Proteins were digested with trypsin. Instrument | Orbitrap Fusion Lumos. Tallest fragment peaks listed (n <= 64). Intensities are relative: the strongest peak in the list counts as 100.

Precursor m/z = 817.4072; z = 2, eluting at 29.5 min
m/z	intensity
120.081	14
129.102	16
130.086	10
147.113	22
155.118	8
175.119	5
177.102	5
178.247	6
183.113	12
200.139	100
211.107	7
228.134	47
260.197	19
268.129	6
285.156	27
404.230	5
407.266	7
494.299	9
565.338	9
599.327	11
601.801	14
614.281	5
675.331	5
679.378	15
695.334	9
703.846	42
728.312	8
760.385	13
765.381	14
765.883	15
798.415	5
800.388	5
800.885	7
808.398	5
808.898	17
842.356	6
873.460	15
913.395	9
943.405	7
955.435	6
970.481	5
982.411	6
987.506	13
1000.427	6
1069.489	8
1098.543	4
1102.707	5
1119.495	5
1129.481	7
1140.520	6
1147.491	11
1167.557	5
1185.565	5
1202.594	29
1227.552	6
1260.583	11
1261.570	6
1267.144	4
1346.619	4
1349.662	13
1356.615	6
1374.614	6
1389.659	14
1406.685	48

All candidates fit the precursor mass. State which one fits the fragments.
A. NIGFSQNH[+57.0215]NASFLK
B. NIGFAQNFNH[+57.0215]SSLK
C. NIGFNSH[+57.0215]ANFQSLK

Answer A: NIGFSQNH[+57.0215]NASFLK. Looking at matched b and y ions, we get 23 for A, 12 for B and 12 for C.

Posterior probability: 90%
Assigned peaks: {"120.081": "imm F", "129.102": "y1-H2O", "130.086": "y1-NH3", "147.113": "y1", "200.139": "a2", "211.107": "b2-NH3", "228.134": "b2", "260.197": "y2", "268.129": "b3-NH3", "285.156": "b3", "407.266": "y3", "494.299": "y4", "565.338": "y5", "601.801": "y10 2+", "614.281": "b11 2+", "675.331": "y11 2+", "679.378": "y6", "695.334": "y12-NH3 2+", "703.846": "y12 2+", "760.385": "y13 2+", "808.398": "prec-H2O 2+", "808.898": "prec-NH3 2+", "873.460": "y7", "955.435": "b8", "970.481": "y8-NH3", "987.506": "y8", "1069.489": "b9", "1098.543": "y9-NH3", "1140.520": "b10", "1185.565": "y10-NH3", "1202.594": "y10", "1227.552": "b11", "1346.619": "a12", "1349.662": "y11", "1356.615": "b12-H2O", "1374.614": "b12", "1389.659": "y12-NH3", "1406.685": "y12"}